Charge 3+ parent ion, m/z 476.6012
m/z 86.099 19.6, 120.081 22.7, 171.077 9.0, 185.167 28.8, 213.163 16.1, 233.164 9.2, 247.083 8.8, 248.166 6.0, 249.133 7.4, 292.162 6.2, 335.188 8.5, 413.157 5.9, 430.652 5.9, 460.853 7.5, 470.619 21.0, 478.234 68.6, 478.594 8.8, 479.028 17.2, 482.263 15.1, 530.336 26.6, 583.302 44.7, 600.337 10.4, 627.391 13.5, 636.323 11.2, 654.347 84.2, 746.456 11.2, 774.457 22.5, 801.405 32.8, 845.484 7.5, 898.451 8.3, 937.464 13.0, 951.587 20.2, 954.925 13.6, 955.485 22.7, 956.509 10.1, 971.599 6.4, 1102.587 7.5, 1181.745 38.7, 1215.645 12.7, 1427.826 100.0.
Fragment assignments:
86.099,L/I immonium
120.081,F immonium
185.167,a2
213.163,b2
292.162,y5^2
335.188,y3
482.263,y4
530.336,b5
583.302,y5
627.391,b6
636.323,y6-H2O
654.347,y6
774.457,b7
801.405,y7
845.484,b8
898.451,y8
937.464,y9-H2O
955.485,y9
1215.645,y11
Sequence: VILFGPFATFSTK, firm, 98%
Modifications: none
Calculated mass: 1426.7860 Da
Mass error: -3.0 ppm
Explained intensity: 51%
Precursor neutral mass: 1426.782 Da
Order not fixed by the main ion series: V1-I2, L3-F4, S11-K13

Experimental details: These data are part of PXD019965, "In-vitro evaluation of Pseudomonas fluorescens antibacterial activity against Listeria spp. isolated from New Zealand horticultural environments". In terms of species, the sample is from Pseudomonas fluorescens. Experimental condition: material: cells; medium: BHI broth; time: 24 h growth; extract: whole-cell lysate, tryptic digest. Protease: trypsin. Note that the instrument was TripleTOF 6600.